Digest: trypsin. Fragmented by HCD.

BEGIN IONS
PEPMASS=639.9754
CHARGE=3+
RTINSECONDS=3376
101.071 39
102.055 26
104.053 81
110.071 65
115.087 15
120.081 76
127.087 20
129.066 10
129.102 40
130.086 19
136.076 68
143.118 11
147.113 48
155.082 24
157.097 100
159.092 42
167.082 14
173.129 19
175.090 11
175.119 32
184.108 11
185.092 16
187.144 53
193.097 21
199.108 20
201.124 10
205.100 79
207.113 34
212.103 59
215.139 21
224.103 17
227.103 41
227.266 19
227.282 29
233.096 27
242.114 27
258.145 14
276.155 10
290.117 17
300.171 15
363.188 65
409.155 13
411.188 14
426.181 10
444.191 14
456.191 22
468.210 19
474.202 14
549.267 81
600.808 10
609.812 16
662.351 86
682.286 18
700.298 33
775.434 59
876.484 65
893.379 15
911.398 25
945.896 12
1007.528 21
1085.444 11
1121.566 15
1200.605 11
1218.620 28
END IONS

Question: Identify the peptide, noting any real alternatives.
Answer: TMGPSPEPNMTILWSEK 0.99

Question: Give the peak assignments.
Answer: {"int PS-CO": 157.097, "y5": 662.351, "y4": 549.267, "Imm-M": 104.053, "a2": 205.100, "y3": 363.188, "y7": 876.484, "y6": 775.434, "int PN": 212.103, "int TI-CO": 187.144, "y1": 147.113, "Imm-W": 159.092, "int PE": 227.103, "y1-H2O": 129.102, "b7": 700.298, "y10": 1218.620, "int GPS": 242.114, "b2": 233.096, "Imm-E": 102.055, "b9": 911.398, "int GP": 155.082, "b5-H2O": 456.191, "int TI": 215.139, "y8": 1007.528, "int GP-CO": 127.087, "int PE-CO": 199.108, "y1-NH3": 130.086, "b7-H2O": 682.286, "int GPS-H2O": 224.103, "b3": 290.117, "int PS": 185.092, "y10++": 609.812, "y9": 1121.566, "b9-H2O": 893.379, "int LW": 300.171, "b5": 474.202, "y2-H2O": 258.145, "int PNMT": 444.191, "int PS-H2O": 167.082, "int PSPE": 411.188, "y10-H2O": 1200.605, "int PN-CO": 184.108, "y10-H2O++": 600.808, "y2": 276.155}

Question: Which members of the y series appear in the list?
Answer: y1, y2, y3, y4, y5, y6, y7, y8, y9 and y10.

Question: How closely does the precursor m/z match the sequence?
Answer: The calculated m/z is 639.9744, so the error is +1.6 ppm.